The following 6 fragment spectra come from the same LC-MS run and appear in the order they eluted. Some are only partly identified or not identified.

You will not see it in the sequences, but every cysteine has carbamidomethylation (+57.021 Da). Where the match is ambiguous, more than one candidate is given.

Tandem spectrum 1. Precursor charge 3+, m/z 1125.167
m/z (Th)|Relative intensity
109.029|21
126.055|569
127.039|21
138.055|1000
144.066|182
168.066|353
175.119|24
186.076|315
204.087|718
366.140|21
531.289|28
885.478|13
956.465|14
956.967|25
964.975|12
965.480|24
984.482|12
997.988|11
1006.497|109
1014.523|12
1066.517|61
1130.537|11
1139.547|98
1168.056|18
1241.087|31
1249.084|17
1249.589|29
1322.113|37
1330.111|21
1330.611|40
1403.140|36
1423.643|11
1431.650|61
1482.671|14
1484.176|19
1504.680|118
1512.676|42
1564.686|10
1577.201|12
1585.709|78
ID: TATTRPKEEQFN[Glycan:HexNAc4Hex3Fuc1]STYR 90%
Chemical formula: C138H221N29O68; Order not fixed by the main ion series: T1-R5, P6-E8, Q10-Y15
Fragment matches: y1 (175.119); b5 (531.289); b8 (885.478); b9 (1014.523); oxonium HexNAc fragment (138.055); oxonium HexNAc fragment (144.066); oxonium HexNAc-2H2O (168.066); oxonium HexNAc-H2O (186.076); oxonium HexNAc (204.087); oxonium HexHexNAc (366.140); Y0(2+) (964.975); Y1(2+) (1066.517); Y1+Fuc(2+) (1139.547); Y2(2+) (1168.056); Y2+Fuc(2+) (1241.087); Y3(2+) (1249.084); Y4(2+) (1330.111); Y0(2+) iso1 (965.480); Y3(2+) iso1 (1249.589); Y4(2+) iso1 (1330.611)

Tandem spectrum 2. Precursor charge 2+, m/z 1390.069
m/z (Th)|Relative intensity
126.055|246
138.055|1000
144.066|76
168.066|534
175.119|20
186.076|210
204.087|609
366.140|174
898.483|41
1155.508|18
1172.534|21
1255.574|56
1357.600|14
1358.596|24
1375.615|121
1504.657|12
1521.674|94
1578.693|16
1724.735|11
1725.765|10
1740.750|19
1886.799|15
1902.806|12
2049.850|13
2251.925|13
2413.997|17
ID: none found

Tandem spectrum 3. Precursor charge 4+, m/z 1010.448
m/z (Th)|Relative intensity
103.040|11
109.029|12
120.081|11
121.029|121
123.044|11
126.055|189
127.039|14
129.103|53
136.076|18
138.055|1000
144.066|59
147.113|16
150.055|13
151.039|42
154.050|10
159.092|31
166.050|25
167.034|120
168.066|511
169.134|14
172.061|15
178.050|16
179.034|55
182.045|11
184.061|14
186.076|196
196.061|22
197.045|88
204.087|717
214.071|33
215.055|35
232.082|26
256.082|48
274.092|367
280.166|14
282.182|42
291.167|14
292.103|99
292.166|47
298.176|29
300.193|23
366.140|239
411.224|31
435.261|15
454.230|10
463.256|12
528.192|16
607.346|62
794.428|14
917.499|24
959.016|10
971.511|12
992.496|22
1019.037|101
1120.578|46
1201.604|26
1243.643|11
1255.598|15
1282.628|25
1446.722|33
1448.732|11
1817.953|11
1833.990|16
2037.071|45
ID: LSVYKPLAGN[Glycan:HexNAc4Hex5NeuAc2]HSLYGSK 90%
Chemical formula: C168H268N28O85; Organism: Equus caballus; Order not fixed by the main ion series: L1-V3, P6-L13, G15-S16
Fragment matches: y1 (147.113); y3 (291.167); y4 (454.230); y12 (1243.643); b3 (300.193); b4 (463.256); y1-H2O (129.103); b3-H2O (282.182); a4 (435.261); oxonium HexNAc fragment (138.055); oxonium HexNAc fragment (144.066); oxonium HexNAc-2H2O (168.066); oxonium HexNAc-H2O (186.076); oxonium HexNAc (204.087); oxonium NeuAc-H2O (274.092); oxonium NeuAc (292.103); oxonium HexHexNAc (366.140); oxonium Hex2HexNAc (528.192); Y0(2+) (917.499); Y1(2+) (1019.037); Y2(2+) (1120.578); Y3(2+) (1201.604); Y4(2+) (1282.628); Y0 (1833.990); Y1 (2037.071); internal YK (292.166); imm. Y (136.076)

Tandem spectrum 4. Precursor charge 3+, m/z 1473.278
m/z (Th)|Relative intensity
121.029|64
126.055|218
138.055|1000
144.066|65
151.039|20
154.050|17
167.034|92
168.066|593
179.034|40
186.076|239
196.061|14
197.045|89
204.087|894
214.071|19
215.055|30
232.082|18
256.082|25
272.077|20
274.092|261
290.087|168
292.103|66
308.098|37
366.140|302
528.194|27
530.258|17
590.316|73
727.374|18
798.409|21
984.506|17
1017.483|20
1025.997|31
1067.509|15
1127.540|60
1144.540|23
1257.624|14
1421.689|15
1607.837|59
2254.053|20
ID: SSLNQTYICSVAHPASSTK carrying about 2367 Da of N-glycan of unsettled composition 90%
Fragment matches: y6 (590.316); y7 (727.374); y8 (798.409); y10 (984.506); y11 (1144.540); y12 (1257.624); b5 (530.258); oxonium HexNAc fragment (138.055); oxonium HexNAc fragment (144.066); oxonium HexNAc-2H2O (168.066); oxonium HexNAc-H2O (186.076); oxonium HexNAc (204.087); oxonium NeuAc-H2O (274.092); oxonium NeuAc (292.103); oxonium HexHexNAc (366.140); oxonium Hex2HexNAc (528.194); Y0(2+) (1025.997); Y1(2+) (1127.540); Y1 (2254.053)

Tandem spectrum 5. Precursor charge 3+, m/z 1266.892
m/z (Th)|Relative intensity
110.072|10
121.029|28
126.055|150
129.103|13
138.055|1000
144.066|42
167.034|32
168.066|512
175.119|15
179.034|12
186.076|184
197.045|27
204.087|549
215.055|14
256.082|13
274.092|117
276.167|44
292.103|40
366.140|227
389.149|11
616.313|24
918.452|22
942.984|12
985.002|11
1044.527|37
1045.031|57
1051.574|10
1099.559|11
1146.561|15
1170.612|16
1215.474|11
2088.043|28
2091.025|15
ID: KVCLDCPLLAPLN[Glycan:HexNAc4Hex5NeuAc1]DTR 90%
Chemical formula: C153H256N28O78S2; Organism: Equus caballus; Order not fixed by the main ion series: K1-D5, C6-L9, P11-D14
Fragment matches: y1 (175.119); y2 (276.167); b5 (616.313); b9 (1099.559); b10 (1170.612); oxonium HexNAc fragment (138.055); oxonium HexNAc fragment (144.066); oxonium HexNAc-2H2O (168.066); oxonium HexNAc-H2O (186.076); oxonium HexNAc (204.087); oxonium NeuAc-H2O (274.092); oxonium NeuAc (292.103); oxonium HexHexNAc (366.140); Y0(2+) (942.984); Y1(2+) (1044.527); Y1 (2088.043); internal CLD (389.149); Y1(2+) iso1 (1045.031)

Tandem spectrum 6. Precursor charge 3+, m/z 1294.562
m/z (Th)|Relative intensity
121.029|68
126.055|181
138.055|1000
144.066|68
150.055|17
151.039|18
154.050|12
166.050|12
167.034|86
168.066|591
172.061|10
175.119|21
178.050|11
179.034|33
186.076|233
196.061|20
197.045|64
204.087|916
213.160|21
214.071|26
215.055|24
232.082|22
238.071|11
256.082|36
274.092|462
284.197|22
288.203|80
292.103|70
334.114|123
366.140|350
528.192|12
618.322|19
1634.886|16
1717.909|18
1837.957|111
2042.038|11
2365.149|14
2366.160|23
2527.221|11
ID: VLAITYLN[Glycan:HexNAc5Hex4NeuAc2]ESQDLR isolated at M+1 90%
Chemical formula: C158H258N26O85; Organism: Equus caballus; Order not fixed by the main ion series: V1-L2, I4-E9, S10-D12
Fragment matches: y1 (175.119); y2 (288.203); y5 (618.322); b2 (213.160); b3 (284.197); oxonium HexNAc fragment (138.055); oxonium HexNAc fragment (144.066); oxonium HexNAc-2H2O (168.066); oxonium HexNAc-H2O (186.076); oxonium HexNAc (204.087); oxonium NeuAc-H2O (274.092); oxonium NeuAc (292.103); oxonium HexHexNAc (366.140); oxonium Hex2HexNAc (528.192); Y0 (1634.886); Y1 (1837.957); Y4 (2365.149); Y4 iso1 (2366.160)

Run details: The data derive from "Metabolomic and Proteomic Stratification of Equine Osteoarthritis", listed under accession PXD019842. Source species: Equus caballus. Sample details: material: synovial fluid; extract: native (no depletion). Proteolysis was carried out with trypsin. The instrument used was Q Exactive.